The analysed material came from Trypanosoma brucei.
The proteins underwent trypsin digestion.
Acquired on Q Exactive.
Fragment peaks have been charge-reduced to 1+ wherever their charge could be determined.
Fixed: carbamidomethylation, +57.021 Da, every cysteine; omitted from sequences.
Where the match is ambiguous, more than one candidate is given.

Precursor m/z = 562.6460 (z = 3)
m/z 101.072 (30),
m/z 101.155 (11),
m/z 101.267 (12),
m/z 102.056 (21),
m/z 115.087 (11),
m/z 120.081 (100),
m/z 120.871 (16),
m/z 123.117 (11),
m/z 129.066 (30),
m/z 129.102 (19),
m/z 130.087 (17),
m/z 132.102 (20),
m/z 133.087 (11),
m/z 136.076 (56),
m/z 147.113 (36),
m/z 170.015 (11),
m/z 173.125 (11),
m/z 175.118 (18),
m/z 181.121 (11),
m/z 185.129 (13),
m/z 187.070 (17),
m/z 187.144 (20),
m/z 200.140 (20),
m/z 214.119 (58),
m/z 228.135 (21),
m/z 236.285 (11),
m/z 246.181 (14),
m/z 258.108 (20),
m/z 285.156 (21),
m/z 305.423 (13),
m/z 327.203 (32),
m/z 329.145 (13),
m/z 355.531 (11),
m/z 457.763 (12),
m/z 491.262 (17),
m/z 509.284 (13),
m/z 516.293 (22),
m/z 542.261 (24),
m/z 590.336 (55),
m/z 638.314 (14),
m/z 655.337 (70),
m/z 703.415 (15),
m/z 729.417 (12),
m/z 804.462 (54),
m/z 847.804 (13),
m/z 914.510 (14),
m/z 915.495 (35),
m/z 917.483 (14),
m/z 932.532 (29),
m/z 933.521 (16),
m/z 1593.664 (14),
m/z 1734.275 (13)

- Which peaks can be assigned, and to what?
  y1 147.113; y2 246.181; y4 491.262; y5 590.336; y6 703.415; y7 804.462; y8 932.532; y9(2+) 516.293; b2 129.066; b3 258.108; b4 329.145; b6 542.261; b7 655.337; y1-H2O 129.102; y1-NH3 130.087; y8-H2O 914.510; y8-NH3 915.495; y8-H2O(2+) 457.763; b7-NH3 638.314; a2 101.072; GE internal 187.070; NI-CO internal 200.140; VN internal 214.119; NI internal 228.135; AVN internal 285.156; VNI internal 327.203; imm E 102.056

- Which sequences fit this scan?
  AGEAVNIVQTLVNMVK, probability 99%

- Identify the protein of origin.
  BRO1 domain-containing protein (Tb11.18.0002, Q386T1), residues 456 to 471.